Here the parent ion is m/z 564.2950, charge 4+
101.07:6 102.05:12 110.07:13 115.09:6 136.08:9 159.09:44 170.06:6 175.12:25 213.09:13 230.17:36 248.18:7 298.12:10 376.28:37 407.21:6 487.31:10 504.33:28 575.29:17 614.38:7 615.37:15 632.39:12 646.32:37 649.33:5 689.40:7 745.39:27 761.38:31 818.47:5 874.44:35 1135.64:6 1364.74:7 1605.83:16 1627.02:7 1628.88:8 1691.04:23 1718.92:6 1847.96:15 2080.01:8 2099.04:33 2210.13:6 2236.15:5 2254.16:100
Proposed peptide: (tmt)-RMEDETQK(tmt)ELETMR
Conf.: 99%
Modified residues: a TMT 6/10/11-plex tag on the N-terminus and a TMT 6/10/11-plex tag on K8
Formula: C87[13C]8H162N24[15N]2O32S2
Calculated monoisotopic mass: 2253.1499 Da
Mass error: +0.4 ppm
Bond coverage: 7 of 13
Source protein: Phosphatidylinositol transfer protein beta isoform (PITPNB, P48739)
Position in protein: 245-258
Stretches of unproven order: R1-D4, T6-Q7, K8-E9, T12-M13
Peak labels: 175.12 [y1] | 407.21 [y3] | 649.33 [y5] | 1135.64 [y7] | 1364.74 [y9] | 761.38 [b4] | 1605.83 [b9] | 1718.92 [b10] | 1847.96 [b11] | 2254.16 [precursor] | 101.07 [imm. Q] | 102.05 [imm. E] | 230.17 [tag ion]

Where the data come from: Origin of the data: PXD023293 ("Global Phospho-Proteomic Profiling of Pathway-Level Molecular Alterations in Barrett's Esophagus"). Sample: Homo sapiens. The sample was digested using trypsin. Instrument used: Q Exactive HF-X. Fragment peaks have been charge-reduced to 1+ wherever their charge could be determined.